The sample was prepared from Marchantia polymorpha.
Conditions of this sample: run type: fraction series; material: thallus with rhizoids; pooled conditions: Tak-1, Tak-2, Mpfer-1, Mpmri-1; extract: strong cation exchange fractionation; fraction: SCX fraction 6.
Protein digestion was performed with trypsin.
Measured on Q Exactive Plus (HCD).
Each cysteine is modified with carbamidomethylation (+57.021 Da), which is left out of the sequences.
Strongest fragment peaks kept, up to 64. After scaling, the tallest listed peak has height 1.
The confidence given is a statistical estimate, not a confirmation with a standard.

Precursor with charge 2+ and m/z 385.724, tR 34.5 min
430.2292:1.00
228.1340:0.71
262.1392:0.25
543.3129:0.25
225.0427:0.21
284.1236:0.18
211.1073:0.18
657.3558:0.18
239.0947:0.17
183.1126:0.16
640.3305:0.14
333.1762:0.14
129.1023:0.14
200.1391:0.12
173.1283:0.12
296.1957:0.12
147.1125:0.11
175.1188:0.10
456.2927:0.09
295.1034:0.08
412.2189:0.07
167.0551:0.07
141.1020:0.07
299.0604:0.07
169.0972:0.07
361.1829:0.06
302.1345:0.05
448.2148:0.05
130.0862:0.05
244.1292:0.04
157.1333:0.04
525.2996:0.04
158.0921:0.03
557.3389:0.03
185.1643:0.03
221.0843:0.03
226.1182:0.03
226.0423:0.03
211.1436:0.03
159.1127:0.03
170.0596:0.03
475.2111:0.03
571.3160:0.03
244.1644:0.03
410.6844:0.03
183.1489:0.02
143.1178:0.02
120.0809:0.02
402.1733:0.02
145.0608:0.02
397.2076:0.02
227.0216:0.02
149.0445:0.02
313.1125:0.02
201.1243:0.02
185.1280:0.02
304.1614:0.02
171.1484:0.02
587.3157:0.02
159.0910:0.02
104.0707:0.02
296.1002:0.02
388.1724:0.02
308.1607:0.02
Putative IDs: {"LNIPADK": 0.99}
Mods: none
Intensity explained: 65%
Backbone bonds with an ion: 6 of 6
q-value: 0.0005
Taxon: Marchantia polymorpha
Peak assignments: 430.23 -> y4, 228.13 -> b2, 262.14 -> y2, 543.31 -> y5, 284.12 -> internal PAD, 211.11 -> b2-NH3, 657.36 -> y6, 640.33 -> y6-NH3, 333.18 -> y3, 129.10 -> y1-H2O, 200.14 -> a2, 147.11 -> y1, 412.22 -> y4-H2O, 141.10 -> internal PA-CO, 169.10 -> internal PA, 130.09 -> y1-NH3, 244.13 -> y2-H2O, 525.30 -> y5-H2O, 211.14 -> internal IP, 183.15 -> internal IP-CO, 397.21 -> internal IPAD